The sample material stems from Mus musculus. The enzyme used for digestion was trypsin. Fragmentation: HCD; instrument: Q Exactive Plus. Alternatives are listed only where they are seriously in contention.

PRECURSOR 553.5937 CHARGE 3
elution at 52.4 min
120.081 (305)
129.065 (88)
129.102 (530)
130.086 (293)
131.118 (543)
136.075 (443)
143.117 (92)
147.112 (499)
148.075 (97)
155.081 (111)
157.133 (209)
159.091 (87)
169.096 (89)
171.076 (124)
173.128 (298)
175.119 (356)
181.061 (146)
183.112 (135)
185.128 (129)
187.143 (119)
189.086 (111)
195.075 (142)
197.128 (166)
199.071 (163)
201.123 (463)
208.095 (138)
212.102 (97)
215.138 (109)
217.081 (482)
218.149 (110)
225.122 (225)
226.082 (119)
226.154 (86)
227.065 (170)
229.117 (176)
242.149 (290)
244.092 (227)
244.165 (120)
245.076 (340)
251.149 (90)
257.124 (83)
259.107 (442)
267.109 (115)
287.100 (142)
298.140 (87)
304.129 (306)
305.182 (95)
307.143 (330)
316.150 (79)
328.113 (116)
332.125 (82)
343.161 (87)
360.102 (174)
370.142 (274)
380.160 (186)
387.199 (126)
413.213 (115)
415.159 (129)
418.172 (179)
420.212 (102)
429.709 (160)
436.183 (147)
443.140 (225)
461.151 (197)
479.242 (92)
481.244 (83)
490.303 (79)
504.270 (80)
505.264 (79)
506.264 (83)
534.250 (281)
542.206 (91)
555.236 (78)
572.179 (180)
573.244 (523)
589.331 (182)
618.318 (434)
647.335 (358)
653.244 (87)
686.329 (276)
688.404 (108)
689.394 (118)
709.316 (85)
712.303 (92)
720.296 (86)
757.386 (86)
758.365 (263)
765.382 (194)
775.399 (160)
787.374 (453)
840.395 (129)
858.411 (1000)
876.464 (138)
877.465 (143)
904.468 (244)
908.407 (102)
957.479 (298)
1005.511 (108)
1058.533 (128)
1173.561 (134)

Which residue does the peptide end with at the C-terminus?
K, lysine.

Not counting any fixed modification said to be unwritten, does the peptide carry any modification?
Yes, report carbamidomethylation on C13.

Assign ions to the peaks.
858.411 → y7
129.102 → y1-H2O
573.244 → y4
147.112 → y1
787.374 → y6
307.143 → y2
957.479 → y8
130.086 → y1-NH3
242.149 → b2
686.329 → y5
225.122 → b2-NH3
461.151 → int DEDT
418.172 → y3-H2O
360.102 → int DED
429.709 → y7²⁺
436.183 → y3
1173.561 → y10
840.395 → y7-H2O
1058.533 → y9
479.242 → y8²⁺
298.140 → int DTV-H2O
709.316 → y12²⁺
316.150 → int DTV
555.236 → y4-H2O

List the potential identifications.
LQDEDTVATLHEC(cam)K
P(correct): 0.99

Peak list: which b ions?
b2.

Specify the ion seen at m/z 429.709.
The signal at m/z 429.709 corresponds to y7²⁺, namely the last 7 residues (ATLHECK), charge 2+.